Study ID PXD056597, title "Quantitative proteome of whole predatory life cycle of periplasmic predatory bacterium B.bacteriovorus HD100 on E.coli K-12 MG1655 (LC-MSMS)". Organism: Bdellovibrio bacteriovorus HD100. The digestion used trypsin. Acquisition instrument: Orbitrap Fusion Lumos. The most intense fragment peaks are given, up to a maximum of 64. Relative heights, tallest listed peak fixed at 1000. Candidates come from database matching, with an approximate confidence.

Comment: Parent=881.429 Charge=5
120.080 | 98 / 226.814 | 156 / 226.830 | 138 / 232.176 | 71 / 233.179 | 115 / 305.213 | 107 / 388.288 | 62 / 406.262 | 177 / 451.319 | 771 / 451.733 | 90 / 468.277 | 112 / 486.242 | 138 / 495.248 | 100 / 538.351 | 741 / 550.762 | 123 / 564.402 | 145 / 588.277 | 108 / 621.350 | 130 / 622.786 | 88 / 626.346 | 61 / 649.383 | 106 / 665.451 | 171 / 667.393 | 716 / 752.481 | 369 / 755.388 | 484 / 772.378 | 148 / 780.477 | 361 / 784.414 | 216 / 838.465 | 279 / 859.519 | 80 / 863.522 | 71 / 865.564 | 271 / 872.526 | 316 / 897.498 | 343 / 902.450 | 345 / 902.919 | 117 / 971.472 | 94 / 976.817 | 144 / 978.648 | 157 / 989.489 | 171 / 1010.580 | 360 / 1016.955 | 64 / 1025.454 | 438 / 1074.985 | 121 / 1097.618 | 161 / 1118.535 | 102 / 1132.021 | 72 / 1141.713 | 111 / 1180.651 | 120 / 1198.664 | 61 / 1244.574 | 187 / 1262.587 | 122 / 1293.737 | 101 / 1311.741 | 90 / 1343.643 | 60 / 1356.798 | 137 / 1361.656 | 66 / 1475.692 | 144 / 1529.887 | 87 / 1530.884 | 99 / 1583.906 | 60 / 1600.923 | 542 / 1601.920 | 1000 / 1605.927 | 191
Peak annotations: y1 +K(tmtpro) at 451.319, y2 +S at 538.351, y3 +E at 667.393, y4 +I at 780.477, y21(3+) at 976.817, b1 +(tmtpro)-Y at 468.277, b3 +GT at 626.346, b4 +E at 755.388, b5 +F at 902.450, b6 +S at 989.489, b7 +E at 1118.535, b9 +GS at 1262.587, b10 +V at 1361.656, b11 +N at 1475.692, y3-18 at 649.383, b6-18 at 971.472, b9-18 at 1244.574, b10-18 at 1343.643, Imm-F at 120.080, whole tag at 305.213
Best candidate: (tmtpro)-YGTEFSEGSVNPPASVK(tmtpro)DDEGNEMEMDVIESK(tmtpro)
Conf.: 0.90
PTMs: a TMTpro tag on the N-terminus, a TMTpro tag on K17 and a TMTpro tag on K32
Chemical formula: C170[13C]21H299N39[15N]6O68S2
Theoretical neutral mass: 4402.1290 Da
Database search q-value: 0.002
Source protein: Uncharacterized protein (Bd2403, Q6MKI7)
Position in protein: 125-156
Observed mass: 4402.109 Da
Stretches of unproven order: G2-T3, G8-S9, P12-V28
Another precursor seems to contribute: (tmtpro)-TSQYLLSTLK(tmtpro)/2 at m/z 881.53, with y2 at 564.402, b3 at 621.350, y3 at 665.451, y4 at 752.481, b4 at 784.414, y5 at 865.564, b5 at 897.498, y6 at 978.648, b6 at 1010.580, b7 at 1097.618, y7 at 1141.713, b8 at 1198.664, b9 at 1311.741, y9 at 1356.798